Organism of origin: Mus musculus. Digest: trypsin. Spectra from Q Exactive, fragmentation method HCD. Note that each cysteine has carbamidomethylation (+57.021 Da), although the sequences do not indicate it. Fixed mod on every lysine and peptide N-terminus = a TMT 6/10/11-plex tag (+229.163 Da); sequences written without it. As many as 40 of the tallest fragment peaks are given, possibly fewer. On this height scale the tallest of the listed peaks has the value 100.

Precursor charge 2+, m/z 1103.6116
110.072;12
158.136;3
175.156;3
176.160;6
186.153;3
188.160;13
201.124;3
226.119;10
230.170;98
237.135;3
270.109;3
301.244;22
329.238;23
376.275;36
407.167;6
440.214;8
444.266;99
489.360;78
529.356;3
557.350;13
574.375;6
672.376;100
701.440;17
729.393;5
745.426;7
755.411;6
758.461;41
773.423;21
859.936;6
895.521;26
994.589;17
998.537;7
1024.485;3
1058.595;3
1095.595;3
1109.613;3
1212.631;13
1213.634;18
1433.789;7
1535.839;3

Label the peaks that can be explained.
672.376: b4, 444.266: b2, 230.170: whole tag, 489.360: y2, 758.461: y5, 376.275: y1, 895.521: y6, 329.238: b1, 301.244: a1, 773.423: b5, 1213.634: b9 iso1, 701.440: y4, 994.589: y7, 557.350: b3, 1212.631: b9, 110.072: imm(H), 226.119: int(PQ), 440.214: int(PQVD), 745.426: a5, 1433.789: y11, 998.537: b7, 407.167: int(HGPD), 755.411: b5-18, 270.109: int(GPD), 1109.613: y8, 237.135: int(VH), 529.356: a3

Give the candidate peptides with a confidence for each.
#1 VDIDTPQVDVHGPDLK 99%

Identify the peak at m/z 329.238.
That's b1 at m/z 329.238, in other words the first residue (V), charge 1+.